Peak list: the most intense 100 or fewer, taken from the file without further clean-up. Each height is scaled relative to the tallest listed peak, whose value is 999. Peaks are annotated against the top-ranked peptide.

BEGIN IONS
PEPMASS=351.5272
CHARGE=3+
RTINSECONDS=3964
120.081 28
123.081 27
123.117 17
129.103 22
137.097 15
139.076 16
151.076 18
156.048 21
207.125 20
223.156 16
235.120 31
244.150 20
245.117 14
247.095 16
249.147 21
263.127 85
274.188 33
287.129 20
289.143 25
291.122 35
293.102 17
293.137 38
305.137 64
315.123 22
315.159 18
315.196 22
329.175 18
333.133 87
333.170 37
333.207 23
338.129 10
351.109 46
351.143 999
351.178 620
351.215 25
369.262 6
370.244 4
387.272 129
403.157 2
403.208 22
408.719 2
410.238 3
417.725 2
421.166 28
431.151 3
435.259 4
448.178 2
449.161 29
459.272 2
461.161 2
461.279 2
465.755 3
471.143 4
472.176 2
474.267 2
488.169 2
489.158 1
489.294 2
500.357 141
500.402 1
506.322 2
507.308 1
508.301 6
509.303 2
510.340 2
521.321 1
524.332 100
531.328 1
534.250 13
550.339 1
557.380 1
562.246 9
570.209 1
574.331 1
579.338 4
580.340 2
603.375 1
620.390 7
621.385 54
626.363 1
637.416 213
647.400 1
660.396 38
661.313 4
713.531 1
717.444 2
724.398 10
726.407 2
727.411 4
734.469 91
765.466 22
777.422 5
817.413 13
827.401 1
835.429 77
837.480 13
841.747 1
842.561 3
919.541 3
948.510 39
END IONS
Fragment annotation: y3 +VRI (387.272), y4 +I (500.357), y5 +H (637.416), y6 +P (734.469), y7 +C (837.480), y3-H2O (369.262), y3-NH3 (370.244), y5-NH3 (620.390), y6-NH3 (717.444), y8-NH3 (948.510), int(CPH) (338.129), int(HIVR) (506.322), int(PHIVR) (603.375)
Proposed peptides:
#1 SQCPHIVRI - confident, 99%
Mods: none | Mass error: +0.1 ppm | Bonds covered: 5 of 8 | Taxon: Homo sapiens | Neutral mass: 1051.560 Da | Order not shown by the fragments: S1-Q2, V7-I9

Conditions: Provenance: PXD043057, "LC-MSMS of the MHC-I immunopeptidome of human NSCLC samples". organism=Homo sapiens. Conditions of this sample: material: lung tumor tissue; clinical group: non-small cell lung carcinoma; extract: MHC class I immunoprecipitation (W6/32), eluted peptides. A protease was not used on the sample before the peptides were measured. Run on orbitrap.